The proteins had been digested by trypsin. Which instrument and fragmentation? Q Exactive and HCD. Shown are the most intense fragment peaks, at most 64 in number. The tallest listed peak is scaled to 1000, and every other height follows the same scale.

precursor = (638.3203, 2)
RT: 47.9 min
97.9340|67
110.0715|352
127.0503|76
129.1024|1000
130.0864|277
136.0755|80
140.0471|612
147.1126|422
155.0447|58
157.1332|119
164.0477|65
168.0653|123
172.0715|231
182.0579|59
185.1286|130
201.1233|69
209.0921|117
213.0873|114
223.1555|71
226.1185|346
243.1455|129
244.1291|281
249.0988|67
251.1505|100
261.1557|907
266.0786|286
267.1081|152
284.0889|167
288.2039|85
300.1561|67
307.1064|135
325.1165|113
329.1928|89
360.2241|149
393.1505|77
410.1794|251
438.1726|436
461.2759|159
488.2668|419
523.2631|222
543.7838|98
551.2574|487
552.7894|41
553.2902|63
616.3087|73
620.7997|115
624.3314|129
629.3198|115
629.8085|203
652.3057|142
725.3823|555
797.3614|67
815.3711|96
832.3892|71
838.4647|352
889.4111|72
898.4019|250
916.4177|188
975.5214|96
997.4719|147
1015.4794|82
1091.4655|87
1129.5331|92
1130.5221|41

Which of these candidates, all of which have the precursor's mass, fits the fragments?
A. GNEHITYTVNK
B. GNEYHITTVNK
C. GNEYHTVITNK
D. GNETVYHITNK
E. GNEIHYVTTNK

A fits best.

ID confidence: 99%
Peak assignments:
110.07 → immonium H
129.10 → y1-H2O+
130.09 → y1-NH3+
136.08 → immonium Y
147.11 → y1+
155.04 → b2-NH3+
172.07 → b2+
201.12 → internal TV
223.16 → internal HI-CO
243.15 → y2-H2O+
244.13 → y2-NH3+
249.10 → internal EH-H2O
251.15 → internal HI
261.16 → y2+
267.11 → internal EH
284.09 → b3-NH3+
360.22 → y3+
410.18 → a4+
438.17 → b4+
461.28 → y4+
488.27 → y8++
523.26 → a5+
543.78 → y9-H2O++
551.26 → b5+
552.79 → y9++
624.33 → y5+
629.32 → precursor-H2O++
629.81 → precursor-NH3++
652.31 → b6+
725.38 → y6+
797.36 → b7-H2O+
815.37 → b7+
838.46 → y7+
898.40 → b8-H2O+
916.42 → b8+
975.52 → y8+
997.47 → b9-H2O+
1015.48 → b9+
1129.53 → b10+